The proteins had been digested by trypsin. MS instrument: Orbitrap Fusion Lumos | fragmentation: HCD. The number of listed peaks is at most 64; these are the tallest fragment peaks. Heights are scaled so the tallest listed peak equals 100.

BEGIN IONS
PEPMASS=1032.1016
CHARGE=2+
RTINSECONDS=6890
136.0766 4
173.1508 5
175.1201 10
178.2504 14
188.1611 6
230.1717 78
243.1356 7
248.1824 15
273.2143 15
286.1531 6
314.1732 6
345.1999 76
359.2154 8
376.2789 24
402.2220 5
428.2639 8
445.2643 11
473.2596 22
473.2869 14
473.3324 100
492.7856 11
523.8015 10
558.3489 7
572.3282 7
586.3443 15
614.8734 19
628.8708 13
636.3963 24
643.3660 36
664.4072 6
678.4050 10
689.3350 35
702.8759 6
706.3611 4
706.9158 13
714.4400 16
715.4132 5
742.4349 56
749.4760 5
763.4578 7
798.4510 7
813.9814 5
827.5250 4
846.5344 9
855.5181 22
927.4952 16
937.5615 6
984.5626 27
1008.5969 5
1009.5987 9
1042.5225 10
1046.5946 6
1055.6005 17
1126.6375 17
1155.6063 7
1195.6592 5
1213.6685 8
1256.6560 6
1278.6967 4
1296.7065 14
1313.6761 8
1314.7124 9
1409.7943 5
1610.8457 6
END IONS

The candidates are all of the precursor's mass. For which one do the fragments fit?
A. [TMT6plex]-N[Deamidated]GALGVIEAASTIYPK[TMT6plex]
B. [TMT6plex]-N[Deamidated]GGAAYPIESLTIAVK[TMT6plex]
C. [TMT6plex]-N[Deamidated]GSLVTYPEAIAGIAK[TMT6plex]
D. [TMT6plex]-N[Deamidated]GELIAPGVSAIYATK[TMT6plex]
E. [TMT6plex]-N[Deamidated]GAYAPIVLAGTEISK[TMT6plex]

Chosen: A ([TMT6plex]-N[Deamidated]GALGVIEAASTIYPK[TMT6plex]).

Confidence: 0.99
Peak assignments:
y1	376.2789
y2	473.3324
y3	636.3963
y4	749.4760
y6	937.5615
y7	1008.5969
b1	345.1999
b2	402.2220
b3	473.2596
b4	586.3443
b5	643.3660
b6	742.4349
b7	855.5181
b8	984.5626
b9	1055.6005
b10	1126.6375
b11	1213.6685
b12	1314.7124
b11-H2O	1195.6592
b12-H2O	1296.7065
b13-H2O	1409.7943
a3	445.2643
a4	558.3489
a6	714.4400
a7	827.5250
internal IE	243.1356
internal IEA	314.1732
imm. Y	136.0766
whole tag	230.1717